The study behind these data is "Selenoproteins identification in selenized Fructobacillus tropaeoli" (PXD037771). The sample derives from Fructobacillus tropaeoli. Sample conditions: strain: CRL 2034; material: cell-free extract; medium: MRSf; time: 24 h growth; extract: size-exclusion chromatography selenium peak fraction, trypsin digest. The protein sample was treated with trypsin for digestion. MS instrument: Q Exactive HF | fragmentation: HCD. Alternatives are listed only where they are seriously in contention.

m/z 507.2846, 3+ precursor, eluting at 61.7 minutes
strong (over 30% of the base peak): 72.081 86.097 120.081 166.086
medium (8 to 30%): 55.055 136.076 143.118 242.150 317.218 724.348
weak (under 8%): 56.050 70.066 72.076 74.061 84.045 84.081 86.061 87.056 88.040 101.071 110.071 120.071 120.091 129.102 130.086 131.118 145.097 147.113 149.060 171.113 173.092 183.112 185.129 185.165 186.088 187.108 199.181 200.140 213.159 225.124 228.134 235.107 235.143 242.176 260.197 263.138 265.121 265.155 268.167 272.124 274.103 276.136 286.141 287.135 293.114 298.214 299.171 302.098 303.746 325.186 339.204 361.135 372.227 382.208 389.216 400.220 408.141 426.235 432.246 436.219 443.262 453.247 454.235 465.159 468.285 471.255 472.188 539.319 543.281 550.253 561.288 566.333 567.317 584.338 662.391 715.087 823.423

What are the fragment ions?
147.113 (y1+ +K) | 74.061 (y1++) | 260.197 (y2+ +I) | 317.218 (y3+ +G) | 432.246 (y4+ +D) | 561.288 (y5+ +E) | 724.348 (y6+ +Y) | 823.423 (y7+ +V) | 173.092 (b2+ +TA) | 287.135 (b3+ +N) | 400.220 (b4+ +I) | 471.255 (b5+ +A) | 584.338 (b6+ +L) | 129.102 (y1-H2O+) | 130.086 (y1-NH3+) | 543.281 (y5-H2O+) | 382.208 (b4-H2O+) | 453.247 (b5-H2O+) | 454.235 (b5-NH3+) | 566.333 (b6-H2O+) | 567.317 (b6-NH3+) | 145.097 (a2+) | 372.227 (a4+) | 443.262 (a5+) | 143.118 (GI-CO internal) | 171.113 (GI internal) | 185.129 (IA internal) | 185.165 (LV-CO internal) | 186.088 (AN internal) | 200.140 (NI-CO internal) | 213.159 (LV internal) | 228.134 (NI internal) | 235.143 (VY-CO internal) | 263.138 (VY internal) | 286.141 (DGI internal) | 293.114 (YE internal) | 298.214 (IAL internal) | 299.171 (ANI internal) | 302.098 (EDG internal) | 408.141 (YED internal) | 465.159 (YEDG internal) | 72.081 (imm(V)) | 84.045 (imm(E-H2O)) | 84.081 (imm(K-NH3)) | 86.097 (imm(L/I)) | 87.056 (imm(N)) | 88.040 (imm(D)) | 136.076 (imm(Y))

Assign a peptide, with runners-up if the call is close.
TANIALLVYEDGIK 0.99

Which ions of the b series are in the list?
b2, b3, b4, b5 and b6.